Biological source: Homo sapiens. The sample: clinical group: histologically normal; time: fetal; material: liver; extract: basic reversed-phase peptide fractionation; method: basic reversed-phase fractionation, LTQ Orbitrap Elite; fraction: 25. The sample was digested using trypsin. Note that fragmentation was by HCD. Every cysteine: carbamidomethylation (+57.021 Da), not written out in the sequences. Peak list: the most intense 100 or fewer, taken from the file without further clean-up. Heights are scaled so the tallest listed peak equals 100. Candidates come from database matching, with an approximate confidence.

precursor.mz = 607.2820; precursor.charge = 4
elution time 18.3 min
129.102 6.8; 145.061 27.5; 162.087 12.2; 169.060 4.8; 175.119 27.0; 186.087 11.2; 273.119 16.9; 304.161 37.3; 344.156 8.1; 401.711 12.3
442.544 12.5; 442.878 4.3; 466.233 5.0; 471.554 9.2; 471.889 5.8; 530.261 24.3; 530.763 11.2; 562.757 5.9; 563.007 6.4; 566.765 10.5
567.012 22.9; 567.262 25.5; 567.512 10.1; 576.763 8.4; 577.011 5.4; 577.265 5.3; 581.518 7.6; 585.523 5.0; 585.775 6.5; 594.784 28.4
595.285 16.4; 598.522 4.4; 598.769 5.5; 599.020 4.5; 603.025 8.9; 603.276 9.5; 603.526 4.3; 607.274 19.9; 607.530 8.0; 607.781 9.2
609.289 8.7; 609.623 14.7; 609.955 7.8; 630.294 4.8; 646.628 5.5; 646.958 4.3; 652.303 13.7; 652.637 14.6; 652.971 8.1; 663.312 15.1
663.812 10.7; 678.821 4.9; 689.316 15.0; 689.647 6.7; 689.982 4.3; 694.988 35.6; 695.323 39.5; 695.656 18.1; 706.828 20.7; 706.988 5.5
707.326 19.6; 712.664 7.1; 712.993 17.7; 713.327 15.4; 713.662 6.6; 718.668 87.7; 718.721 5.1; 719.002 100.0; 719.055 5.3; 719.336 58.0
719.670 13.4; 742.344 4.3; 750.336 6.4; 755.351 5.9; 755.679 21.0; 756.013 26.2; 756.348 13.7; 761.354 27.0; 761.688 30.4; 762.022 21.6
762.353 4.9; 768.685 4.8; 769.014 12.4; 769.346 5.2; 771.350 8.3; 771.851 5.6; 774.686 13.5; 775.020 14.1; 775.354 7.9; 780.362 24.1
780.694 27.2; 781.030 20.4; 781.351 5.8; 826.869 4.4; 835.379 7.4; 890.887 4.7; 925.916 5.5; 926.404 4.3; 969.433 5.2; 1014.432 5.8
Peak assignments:
m/z 175.119: y1 +R
m/z 304.161: y2 +E
m/z 401.711: y6^2
m/z 466.233: y7^2 +E
m/z 530.261: y8^2 +Q
m/z 594.784: y9^2 +E
m/z 663.312: y10^2 +H
m/z 442.544: y10^3
m/z 706.828: y11^2 +S
m/z 471.554: y11^3
m/z 771.350: y12^2 +E
m/z 835.379: y13^2 +Q
m/z 609.289: y14^3 +R
m/z 652.303: y15^3 +E
m/z 694.988: y16^3 +Q
m/z 718.668: y17^3 +A
m/z 761.354: y18^3 +Q
m/z 780.362: y19^3 +G
m/z 585.523: y19^4
m/z 145.061: b2 +SG
m/z 273.119: b3 +Q
m/z 344.156: b4 +A
m/z 585.775: y9-H2O^2
m/z 826.869: y13-NH3^2
m/z 969.433: y15-NH3^2
m/z 603.025: prec-NH3^4
m/z 186.087: internal GQ
m/z 442.878: y10^3 isotope
m/z 471.889: y11^3 isotope
m/z 530.763: y8^2 isotope
m/z 595.285: y9^2 isotope
m/z 603.276: prec-NH3^4 isotope
m/z 603.526: prec-NH3^4 2nd isotope
m/z 609.623: y14^3 isotope
m/z 609.955: y14^3 2nd isotope
m/z 652.637: y15^3 isotope
m/z 652.971: y15^3 2nd isotope
m/z 663.812: y10^2 isotope
m/z 695.323: y16^3 isotope
m/z 695.656: y16^3 2nd isotope
m/z 707.326: y11^2 isotope
m/z 719.002: y17^3 isotope
m/z 719.336: y17^3 2nd isotope
m/z 719.670: y17^3 3rd isotope
m/z 761.688: y18^3 isotope
m/z 762.022: y18^3 2nd isotope
m/z 762.353: y18^3 3rd isotope
m/z 771.851: y12^2 isotope
m/z 780.694: y19^3 isotope
m/z 781.030: y19^3 2nd isotope
Peptide call: SGQAQERQESHEQEVNREER
Certainty: 0.99
Modified residues: none
Calculated monoisotopic mass: 2425.0967 Da
Mass error: +0.9 ppm
Cleavages seen: 16 of 19
Source protein: Apolipoprotein B receptor (APOBR, Q0VD83)
Residues: 153-172
Species: Homo sapiens
Neutral mass: 2425.099 Da
Order not shown by the fragments: V15-E18